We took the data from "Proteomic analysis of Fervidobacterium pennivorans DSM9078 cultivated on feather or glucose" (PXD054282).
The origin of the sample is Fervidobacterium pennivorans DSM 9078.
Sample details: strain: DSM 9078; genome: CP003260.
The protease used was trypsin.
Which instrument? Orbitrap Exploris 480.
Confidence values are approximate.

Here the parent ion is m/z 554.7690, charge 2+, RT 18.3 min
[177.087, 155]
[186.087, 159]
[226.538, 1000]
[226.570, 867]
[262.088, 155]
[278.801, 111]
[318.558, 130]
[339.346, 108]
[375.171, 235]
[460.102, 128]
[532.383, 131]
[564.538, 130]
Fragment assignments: {"177.087": "y2", "262.088": "b2", "375.171": "b3"}
Top candidate: M[Oxidation]NLKESVNAS
Probability correct: 0.45